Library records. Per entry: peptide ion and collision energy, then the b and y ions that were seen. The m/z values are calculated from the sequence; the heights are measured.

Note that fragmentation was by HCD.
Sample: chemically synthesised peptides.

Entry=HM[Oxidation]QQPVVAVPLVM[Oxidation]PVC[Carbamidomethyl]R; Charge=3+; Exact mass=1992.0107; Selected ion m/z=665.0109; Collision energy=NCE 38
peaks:
175.119/30.9 y1
271.113/18.3 b4++
285.102/13.4 b2
319.639/31.9 b5++
369.174/27.2 b6++
418.708/7.4 b7++
494.259/13.5 y8++
531.271/43.9 y4
541.219/100.0 b4
678.306/12.2 y5
737.340/55.8 b6
777.375/15.4 y6
836.408/17.4 b7
890.459/12.1 y7
907.445/21.8 b8
987.511/44.0 y8
1006.514/5.6 b9
END

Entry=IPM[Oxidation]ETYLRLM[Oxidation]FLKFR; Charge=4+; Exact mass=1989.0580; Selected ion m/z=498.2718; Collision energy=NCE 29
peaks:
175.119/2.3 y1
211.144/2.5 b2
225.645/0.6 y3++
282.187/0.6 y4++
322.187/2.2 y2
324.190/0.5 y7+++
413.918/0.4 y9+++
429.239/0.2 y6++
450.282/6.0 y3
468.272/0.8 y10+++
485.781/0.7 y7++
501.955/2.5 y11+++
510.763/0.9 b8++
544.969/2.9 y12+++
563.366/0.8 y4
563.831/1.1 y8++
567.305/1.7 b9++
593.981/12.0 y13+++
626.332/100.0 y14+++
640.823/0.9 b10++
701.905/2.3 y10++
710.435/0.5 y5
714.357/1.5 b11++
752.429/5.2 y11++
816.950/6.9 y12++
890.468/2.8 y13++
END

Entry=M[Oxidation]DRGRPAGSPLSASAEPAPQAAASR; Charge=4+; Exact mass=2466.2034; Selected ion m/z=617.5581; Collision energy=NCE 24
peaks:
262.151/1.3 y2
302.164/0.5 y6++
333.188/2.1 y3
350.690/85.9 y7++
365.177/0.8 b6++
386.209/1.6 y8++
404.225/5.2 y4
414.540/2.1 b12+++
434.735/52.8 y9++
438.219/0.9 b13+++
467.230/5.7 b14+++
472.722/1.3 b9++
475.262/8.8 y5
490.909/1.5 b15+++
499.257/2.6 y10++
533.923/5.2 b16+++
566.274/5.2 b17+++
577.790/10.3 b11++
578.291/5.4 y12++
589.953/4.8 b18+++
603.321/3.7 y6
621.306/8.5 b12++
622.304/2.8 b19+++
656.825/19.8 b13++
657.326/11.8 y14++
700.374/66.9 y7
729.346/1.4 b6
735.860/41.2 b15++
771.411/5.9 y8
800.381/100.0 b16++
800.383/100.0 b7
868.464/56.3 y9
884.426/33.2 b18++
997.506/2.3 y10
END

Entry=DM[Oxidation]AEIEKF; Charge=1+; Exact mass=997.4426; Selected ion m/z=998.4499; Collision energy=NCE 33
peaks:
166.086/0.8 y1
263.070/74.4 b2
294.181/47.5 y2
334.107/68.5 b3
423.224/23.3 y3
463.149/100.0 b4
536.308/16.3 y4
576.233/14.4 b5
665.350/5.8 y5
705.276/4.5 b6
736.388/5.7 y6
833.371/0.5 b7
883.423/3.0 y7
END

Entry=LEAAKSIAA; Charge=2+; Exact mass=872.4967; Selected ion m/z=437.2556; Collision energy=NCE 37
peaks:
161.092/40.7 y2
243.134/100.0 b2
314.171/30.8 b3
357.213/10.7 b7++
385.208/8.6 b4
489.303/27.1 y5
513.303/6.0 b5
560.340/18.0 y6
600.335/23.0 b6
631.377/24.0 y7
760.420/12.5 y8
END

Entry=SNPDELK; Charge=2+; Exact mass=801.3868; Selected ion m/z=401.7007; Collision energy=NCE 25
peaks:
147.113/7.3 y1
202.082/31.7 b2
260.197/8.5 y2
301.163/26.0 y5++
358.185/0.5 y6++
389.239/5.0 y3
504.266/6.1 y4
601.319/100.0 y5
715.362/0.5 y6
END

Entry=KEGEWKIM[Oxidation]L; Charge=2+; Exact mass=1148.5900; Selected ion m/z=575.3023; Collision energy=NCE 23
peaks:
132.102/7.9 y1
279.137/32.8 y2
392.221/20.4 y3
444.209/33.2 b4
509.755/65.5 b8++
520.316/12.3 y4
630.288/11.8 b5
706.396/32.5 y5
758.383/23.6 b6
871.467/41.1 b7
892.460/90.3 y7
1021.502/100.0 y8
END

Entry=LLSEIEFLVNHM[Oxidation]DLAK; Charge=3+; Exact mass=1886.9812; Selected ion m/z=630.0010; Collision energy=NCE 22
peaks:
147.113/1.2 y1
218.150/0.5 y2
227.175/19.8 b2
314.207/2.3 b3
331.234/0.7 y3
422.703/0.4 y7++
443.250/1.1 b4
472.237/0.6 y8++
528.779/0.6 y9++
556.334/0.4 b5
593.296/0.8 y5
602.313/2.7 y10++
666.834/5.7 y11++
685.377/0.3 b6
721.871/0.3 b12++
723.376/7.4 y12++
730.355/0.5 y6
787.898/5.5 y13++
831.414/100.0 y14++
844.398/1.2 y7
887.956/9.9 y15++
943.467/0.8 y8
1056.551/0.6 y9
1203.619/0.4 y10
END

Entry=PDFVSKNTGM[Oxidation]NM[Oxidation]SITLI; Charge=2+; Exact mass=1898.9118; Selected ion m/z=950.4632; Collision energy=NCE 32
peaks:
213.087/69.7 b2
245.186/9.5 y2
360.155/100.0 b3
459.224/42.8 b4
546.256/23.9 b5
604.274/5.1 b11++
674.351/15.6 b6
677.792/9.1 b12++
721.308/25.8 b13++
777.850/8.2 b14++
828.374/6.9 b15++
889.441/13.7 b8
1093.498/14.9 b10
END

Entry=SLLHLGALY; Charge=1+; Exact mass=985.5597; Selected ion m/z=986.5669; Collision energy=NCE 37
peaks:
201.123/28.3 b2
295.165/4.9 y2
314.207/10.1 b3
451.266/100.0 b4
564.350/21.3 b5
621.372/26.4 b6
673.367/10.9 y6
692.409/20.0 b7
END